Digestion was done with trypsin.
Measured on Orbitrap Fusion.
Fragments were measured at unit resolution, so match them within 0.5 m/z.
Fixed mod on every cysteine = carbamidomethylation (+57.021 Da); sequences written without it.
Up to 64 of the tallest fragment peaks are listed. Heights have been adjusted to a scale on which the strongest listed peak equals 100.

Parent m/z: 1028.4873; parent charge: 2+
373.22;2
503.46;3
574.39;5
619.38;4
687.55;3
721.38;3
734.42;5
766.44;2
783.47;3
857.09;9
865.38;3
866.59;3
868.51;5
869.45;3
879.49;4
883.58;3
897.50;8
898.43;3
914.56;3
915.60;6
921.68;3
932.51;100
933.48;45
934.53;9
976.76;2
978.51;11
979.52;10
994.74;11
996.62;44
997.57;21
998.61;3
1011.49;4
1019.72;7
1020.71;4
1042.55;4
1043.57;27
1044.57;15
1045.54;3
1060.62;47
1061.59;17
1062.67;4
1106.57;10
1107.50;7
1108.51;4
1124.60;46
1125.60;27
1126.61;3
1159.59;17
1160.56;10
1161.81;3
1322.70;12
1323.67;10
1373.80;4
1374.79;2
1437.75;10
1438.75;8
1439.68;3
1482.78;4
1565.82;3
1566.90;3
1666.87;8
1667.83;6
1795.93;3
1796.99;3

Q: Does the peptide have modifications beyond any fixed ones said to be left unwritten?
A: Yes. Modification(s): oxidation on M12.

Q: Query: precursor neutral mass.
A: The neutral mass is 2054.960 Da, from (m/z − 1.00728) × 2.

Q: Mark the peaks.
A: y(4) 503.46; y(5) +A 574.39; y(6) +M[Oxidation] 721.38; y(8) +PN 932.51; y(9) +Q 1060.62; y(10) +V 1159.59; y(11) +Y 1322.70; y(12) +D 1437.75; y(13) +Q 1565.82; y(13)++ 783.47; y(14)++ +F 857.09; y(15)++ +E 921.68; b(5) 619.38; b(6) +D 734.42; b(7) +Y 897.50; b(8) +V 996.62; b(9) +Q 1124.60; b(12) +PNM[Oxidation] 1482.78; b(14) +AL 1666.87; b(15) +E 1795.93; y(3)-NH3 373.22; y(8)-H2O 914.56; y(9)-H2O 1042.55; y(9)-NH3 1043.57; b(7)-H2O 879.49; b(8)-H2O 978.51; b(9)-H2O 1106.57; p-H2O++ 1019.72; b(7) iso1 898.43; y(8) iso1 933.48; b(8) iso1 997.57; y(9)-NH3 iso1 1044.57; y(9) iso1 1061.59; b(9) iso1 1125.60; y(10) iso1 1160.56; y(11) iso1 1323.67; y(12) iso1 1438.75; y(13) iso1 1566.90; b(14) iso1 1667.83; b(15) iso1 1796.99

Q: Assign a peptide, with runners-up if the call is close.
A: ITEFQDYVQPNM[Oxidation]ALENK
Certainty: 0.99

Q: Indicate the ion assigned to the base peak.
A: m/z 932.51 is labelled y(8), which refers to the last 8 residues (PNMALENK), charge 1+.